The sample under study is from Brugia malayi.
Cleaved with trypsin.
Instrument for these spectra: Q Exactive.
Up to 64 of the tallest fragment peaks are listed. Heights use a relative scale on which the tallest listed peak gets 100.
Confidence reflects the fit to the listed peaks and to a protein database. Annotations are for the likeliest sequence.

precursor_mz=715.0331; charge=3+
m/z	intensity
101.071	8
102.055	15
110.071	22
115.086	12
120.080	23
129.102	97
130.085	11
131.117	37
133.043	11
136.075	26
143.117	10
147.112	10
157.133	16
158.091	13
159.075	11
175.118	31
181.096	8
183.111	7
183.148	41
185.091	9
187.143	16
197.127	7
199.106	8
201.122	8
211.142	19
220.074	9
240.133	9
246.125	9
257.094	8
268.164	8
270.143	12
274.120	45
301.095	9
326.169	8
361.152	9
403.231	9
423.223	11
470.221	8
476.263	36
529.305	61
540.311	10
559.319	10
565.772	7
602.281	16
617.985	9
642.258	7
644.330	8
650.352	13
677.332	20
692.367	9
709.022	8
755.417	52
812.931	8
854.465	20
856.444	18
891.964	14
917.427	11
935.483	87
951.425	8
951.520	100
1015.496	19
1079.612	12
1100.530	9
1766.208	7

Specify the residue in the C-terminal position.
R, arginine.

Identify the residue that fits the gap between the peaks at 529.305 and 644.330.
The peaks are 115.025 apart, matching aspartate (D) with residue mass 115.027.

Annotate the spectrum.
ion	m/z
y1	175.12
y5	529.31
y6	644.33
y8	854.47
y9	951.52
y9(2+)	476.26
y10	1079.61
y10(2+)	540.31
y12(2+)	650.35
y14(2+)	755.42
y15(2+)	812.93
y16(2+)	856.44
y17(2+)	891.96
y18(2+)	935.48
y19(2+)	1015.50
y19(3+)	677.33
b2	274.12
b3	361.15
y1-NH3	158.09
a2	246.13
p-H2O(3+)	709.02
internal SA	159.08
internal PI-CO	183.15
internal SP	185.09
internal PV	197.13
internal PI	211.14
internal PIG	268.16
internal DPI	326.17
internal PPID	423.22
internal PIGYK	559.32
imm C(cam)	133.04
imm Y	136.08

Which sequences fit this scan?
1. IC(cam)SASDPIGYKPPIDSPVAR [99%]